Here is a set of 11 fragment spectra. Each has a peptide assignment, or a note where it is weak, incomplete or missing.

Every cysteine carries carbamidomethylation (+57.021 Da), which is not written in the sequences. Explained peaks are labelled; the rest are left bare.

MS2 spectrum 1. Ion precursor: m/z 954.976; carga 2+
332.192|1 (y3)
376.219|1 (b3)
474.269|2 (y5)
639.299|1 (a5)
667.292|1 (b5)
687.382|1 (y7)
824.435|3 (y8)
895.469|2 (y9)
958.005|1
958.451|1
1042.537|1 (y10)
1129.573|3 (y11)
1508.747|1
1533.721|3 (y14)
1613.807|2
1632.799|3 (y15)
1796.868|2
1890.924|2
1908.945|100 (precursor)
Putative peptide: IYVCMISFAHNVAAQGK (near certain, 99%)
Modifications: only the fixed ones | Protein: Rab GDP dissociation inhibitor beta (Gdi2, Q61598) | Species: Mus musculus

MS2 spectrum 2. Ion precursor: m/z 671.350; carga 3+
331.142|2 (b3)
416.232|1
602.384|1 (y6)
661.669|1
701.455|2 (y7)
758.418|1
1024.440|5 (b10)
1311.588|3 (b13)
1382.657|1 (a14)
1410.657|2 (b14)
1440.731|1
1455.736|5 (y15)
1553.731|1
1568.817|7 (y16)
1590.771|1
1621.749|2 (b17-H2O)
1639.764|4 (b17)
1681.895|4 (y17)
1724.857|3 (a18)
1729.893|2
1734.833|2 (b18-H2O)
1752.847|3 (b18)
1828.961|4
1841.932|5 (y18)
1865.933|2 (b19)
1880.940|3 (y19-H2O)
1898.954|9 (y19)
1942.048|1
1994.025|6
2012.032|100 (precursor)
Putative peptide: IGCLLSGGLDSSLVAASLLK, carrying a calcium ion in place of two protons (+37.947 Da) at an undetermined site (very likely, 90%)
Protein: Asparagine synthetase [glutamine-hydrolyzing] (Asns, Q61024) | Species: Mus musculus

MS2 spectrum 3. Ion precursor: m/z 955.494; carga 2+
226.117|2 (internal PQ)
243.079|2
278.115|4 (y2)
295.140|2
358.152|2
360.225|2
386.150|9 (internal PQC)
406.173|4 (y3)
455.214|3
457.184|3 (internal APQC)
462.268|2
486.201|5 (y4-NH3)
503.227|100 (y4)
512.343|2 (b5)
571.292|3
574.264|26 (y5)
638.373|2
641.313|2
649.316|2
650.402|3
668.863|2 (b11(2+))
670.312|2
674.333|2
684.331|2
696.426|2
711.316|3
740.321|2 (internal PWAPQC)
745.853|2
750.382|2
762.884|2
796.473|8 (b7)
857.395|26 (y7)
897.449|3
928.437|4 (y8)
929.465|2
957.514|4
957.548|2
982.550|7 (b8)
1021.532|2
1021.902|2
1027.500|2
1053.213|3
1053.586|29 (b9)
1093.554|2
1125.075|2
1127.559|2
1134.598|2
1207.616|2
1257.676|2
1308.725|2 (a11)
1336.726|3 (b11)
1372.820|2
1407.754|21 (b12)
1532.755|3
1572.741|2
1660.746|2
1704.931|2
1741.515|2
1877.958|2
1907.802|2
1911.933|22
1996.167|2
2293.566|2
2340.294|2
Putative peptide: SLLVVHFWAPWAPQCV (near certain, 99%)
Modifications: only the fixed ones | Protein: Glutaredoxin-3 (Glrx3, Q9CQM9) | Species: Mus musculus

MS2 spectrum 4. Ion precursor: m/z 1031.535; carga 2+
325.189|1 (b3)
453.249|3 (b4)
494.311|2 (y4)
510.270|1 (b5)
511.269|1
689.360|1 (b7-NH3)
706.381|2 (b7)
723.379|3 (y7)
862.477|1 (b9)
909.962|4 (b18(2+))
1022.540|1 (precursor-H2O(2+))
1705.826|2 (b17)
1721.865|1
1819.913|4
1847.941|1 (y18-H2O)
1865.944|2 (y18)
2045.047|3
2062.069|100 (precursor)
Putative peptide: PVQQGPVGVNVTYGGDHIPK (near certain, 99%)
Modifications: none | Protein: Filamin-A (Flna, Q8BTM8) | Species: Mus musculus

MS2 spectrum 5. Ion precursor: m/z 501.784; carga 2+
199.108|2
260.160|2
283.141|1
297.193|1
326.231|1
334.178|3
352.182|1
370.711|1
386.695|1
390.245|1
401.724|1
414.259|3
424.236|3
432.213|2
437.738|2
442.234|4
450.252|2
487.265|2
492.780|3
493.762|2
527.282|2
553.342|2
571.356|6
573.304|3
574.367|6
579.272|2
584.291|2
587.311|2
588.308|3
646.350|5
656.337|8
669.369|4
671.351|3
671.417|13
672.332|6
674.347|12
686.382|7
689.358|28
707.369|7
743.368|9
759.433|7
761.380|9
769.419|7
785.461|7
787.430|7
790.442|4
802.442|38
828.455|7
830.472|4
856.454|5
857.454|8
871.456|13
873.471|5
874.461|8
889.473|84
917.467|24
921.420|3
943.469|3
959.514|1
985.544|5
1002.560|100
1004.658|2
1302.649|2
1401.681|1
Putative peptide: unknown

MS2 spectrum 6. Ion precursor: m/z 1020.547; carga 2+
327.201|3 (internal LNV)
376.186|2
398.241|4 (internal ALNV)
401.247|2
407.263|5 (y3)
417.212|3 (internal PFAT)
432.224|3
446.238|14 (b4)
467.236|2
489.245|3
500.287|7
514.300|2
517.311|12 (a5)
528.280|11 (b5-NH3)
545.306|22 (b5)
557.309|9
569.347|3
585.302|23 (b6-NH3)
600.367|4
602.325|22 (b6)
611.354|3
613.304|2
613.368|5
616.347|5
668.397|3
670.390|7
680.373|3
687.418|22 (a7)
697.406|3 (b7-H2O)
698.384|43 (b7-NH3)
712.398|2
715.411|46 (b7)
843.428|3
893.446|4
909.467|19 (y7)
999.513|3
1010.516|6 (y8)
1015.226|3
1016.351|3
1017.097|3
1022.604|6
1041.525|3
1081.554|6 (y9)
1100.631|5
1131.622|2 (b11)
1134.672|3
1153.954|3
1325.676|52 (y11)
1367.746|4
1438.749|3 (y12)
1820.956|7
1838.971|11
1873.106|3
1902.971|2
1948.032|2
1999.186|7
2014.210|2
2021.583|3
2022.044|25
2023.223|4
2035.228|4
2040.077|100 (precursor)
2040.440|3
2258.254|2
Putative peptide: FALNVGLPFATPEEFFLK (very likely, 90%)
Modifications: none | Protein: Bifunctional polynucleotide phosphatase/kinase (Pnkp, Q9JLV6) | Species: Mus musculus

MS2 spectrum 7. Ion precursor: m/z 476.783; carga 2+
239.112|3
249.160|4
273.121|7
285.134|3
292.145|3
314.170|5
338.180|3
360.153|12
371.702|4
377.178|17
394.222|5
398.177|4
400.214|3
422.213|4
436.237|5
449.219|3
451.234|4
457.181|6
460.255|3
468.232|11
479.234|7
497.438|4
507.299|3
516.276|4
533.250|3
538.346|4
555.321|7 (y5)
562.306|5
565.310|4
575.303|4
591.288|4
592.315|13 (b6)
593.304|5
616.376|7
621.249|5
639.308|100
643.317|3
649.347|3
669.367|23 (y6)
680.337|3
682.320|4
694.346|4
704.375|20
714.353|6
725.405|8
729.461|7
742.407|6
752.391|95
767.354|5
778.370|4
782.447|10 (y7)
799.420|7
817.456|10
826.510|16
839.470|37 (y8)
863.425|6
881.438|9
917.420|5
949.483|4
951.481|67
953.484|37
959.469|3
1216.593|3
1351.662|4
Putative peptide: LGLNGHLTK (very likely, 85%); alternatively something unlisted (long shot, 15%)
Modifications: none | Protein: Anaphase-promoting complex subunit 1 (Anapc1, P53995) | Species: Mus musculus

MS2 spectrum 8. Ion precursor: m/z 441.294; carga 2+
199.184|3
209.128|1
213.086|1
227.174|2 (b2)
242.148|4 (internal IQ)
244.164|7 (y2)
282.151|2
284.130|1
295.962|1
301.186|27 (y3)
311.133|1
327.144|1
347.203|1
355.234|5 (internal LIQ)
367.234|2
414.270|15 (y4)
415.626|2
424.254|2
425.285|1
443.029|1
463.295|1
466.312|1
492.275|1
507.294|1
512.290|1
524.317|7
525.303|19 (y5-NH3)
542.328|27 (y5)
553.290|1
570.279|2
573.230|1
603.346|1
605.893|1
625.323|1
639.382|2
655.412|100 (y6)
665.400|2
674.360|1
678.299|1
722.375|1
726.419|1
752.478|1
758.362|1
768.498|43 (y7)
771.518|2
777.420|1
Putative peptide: LLIQIGPK (near certain, 99%)
Modifications: none | Protein: DNA mismatch repair protein Msh2 (Msh2, P43247) | Species: Mus musculus

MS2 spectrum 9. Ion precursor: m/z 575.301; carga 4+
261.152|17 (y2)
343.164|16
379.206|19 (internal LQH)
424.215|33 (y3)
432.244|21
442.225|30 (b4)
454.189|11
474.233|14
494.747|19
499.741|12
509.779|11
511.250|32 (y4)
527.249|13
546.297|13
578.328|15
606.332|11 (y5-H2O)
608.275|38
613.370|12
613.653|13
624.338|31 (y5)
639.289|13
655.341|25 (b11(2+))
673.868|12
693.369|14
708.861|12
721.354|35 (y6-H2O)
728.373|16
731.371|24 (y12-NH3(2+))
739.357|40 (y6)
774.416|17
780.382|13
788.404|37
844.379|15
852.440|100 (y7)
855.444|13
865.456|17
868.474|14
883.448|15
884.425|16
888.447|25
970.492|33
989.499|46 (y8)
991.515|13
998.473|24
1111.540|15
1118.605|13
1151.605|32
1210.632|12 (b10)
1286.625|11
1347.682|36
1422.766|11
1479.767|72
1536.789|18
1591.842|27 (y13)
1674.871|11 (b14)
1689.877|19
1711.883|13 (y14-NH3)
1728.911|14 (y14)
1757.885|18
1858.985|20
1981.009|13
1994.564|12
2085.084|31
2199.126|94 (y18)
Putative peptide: VDNLQHLYNLVHLDLSYNK (near certain, 99%)
Modifications: none | Protein: Nischarin (Nisch, Q80TM9) | Species: Mus musculus

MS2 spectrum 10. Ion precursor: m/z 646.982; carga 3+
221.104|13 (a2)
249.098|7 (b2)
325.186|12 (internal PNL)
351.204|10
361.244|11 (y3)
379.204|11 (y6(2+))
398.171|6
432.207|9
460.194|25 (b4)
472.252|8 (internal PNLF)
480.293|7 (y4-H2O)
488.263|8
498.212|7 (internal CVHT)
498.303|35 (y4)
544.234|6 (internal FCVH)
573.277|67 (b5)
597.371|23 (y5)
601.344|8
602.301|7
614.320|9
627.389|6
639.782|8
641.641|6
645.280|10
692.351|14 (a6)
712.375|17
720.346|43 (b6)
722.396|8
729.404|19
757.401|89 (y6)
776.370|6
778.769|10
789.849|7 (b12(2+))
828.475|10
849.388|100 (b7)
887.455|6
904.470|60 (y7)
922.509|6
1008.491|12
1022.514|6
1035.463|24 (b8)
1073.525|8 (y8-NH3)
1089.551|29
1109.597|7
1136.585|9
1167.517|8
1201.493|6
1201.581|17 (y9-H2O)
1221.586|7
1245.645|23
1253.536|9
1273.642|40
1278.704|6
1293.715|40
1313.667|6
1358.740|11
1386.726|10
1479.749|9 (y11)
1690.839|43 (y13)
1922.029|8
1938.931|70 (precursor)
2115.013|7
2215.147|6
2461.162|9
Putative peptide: [Glu->pyro-Glu]-EHPNLFEWFCVHTLK (likely, 70%); alternatively something unlisted (long shot, 30%)

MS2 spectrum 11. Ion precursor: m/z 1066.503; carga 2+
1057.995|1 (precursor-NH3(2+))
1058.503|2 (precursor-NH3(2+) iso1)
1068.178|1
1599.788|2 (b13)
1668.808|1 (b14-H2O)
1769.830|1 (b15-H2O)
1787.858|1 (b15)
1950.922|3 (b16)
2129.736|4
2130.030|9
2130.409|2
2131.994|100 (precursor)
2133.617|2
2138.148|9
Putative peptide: HVNIDHLHVGWYQSTYY (toss-up, 60%); alternatively something unlisted (toss-up, 40%)

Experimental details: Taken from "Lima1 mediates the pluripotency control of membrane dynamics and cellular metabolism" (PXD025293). The biological source of the sample is Mus musculus. The digestion used trypsin. Spectrometer: timsTOF Pro. The peak lists were processed by MaxQuant, which moves fragments of known charge to their 1+ m/z.